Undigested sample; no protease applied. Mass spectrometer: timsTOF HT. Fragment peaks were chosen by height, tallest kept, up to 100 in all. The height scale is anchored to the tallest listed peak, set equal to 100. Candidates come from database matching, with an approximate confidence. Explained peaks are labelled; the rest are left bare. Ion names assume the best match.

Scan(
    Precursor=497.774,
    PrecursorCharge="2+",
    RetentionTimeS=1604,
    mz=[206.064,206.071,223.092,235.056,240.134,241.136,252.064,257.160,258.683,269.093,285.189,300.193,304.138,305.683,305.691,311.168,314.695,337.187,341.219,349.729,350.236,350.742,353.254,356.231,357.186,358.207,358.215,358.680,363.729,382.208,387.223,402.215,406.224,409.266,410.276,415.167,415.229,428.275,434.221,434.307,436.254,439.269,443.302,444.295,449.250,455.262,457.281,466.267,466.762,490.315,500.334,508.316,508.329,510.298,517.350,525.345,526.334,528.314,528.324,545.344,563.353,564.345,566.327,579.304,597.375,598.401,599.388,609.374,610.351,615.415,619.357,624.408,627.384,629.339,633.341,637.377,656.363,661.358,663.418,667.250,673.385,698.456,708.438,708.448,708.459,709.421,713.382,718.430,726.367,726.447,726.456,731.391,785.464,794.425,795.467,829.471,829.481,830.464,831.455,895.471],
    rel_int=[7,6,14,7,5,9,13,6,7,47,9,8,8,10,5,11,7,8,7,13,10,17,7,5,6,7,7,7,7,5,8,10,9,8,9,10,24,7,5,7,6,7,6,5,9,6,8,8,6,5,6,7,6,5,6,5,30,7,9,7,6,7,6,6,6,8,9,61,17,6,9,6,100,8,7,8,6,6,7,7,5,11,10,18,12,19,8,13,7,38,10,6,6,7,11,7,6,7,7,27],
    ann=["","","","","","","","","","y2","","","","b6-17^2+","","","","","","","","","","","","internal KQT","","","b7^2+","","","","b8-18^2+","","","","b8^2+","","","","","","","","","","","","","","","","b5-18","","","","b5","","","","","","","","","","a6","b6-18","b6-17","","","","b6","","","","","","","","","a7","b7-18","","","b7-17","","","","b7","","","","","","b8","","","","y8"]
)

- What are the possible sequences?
  - VGLKQTVCF (0.95)

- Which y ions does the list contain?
  y2 and y8.

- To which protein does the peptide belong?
  Very long chain fatty acid elongase 3 (Elovl3, O35949), residues 97 to 105.

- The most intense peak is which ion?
  The ion observed at m/z 627.384 is b6. It represents the first 6 residues (VGLKQT), charge 1+.

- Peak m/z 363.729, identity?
  The annotation at m/z 363.729 is b7^2+, which stands for the first 7 residues (VGLKQTV), charge 2+.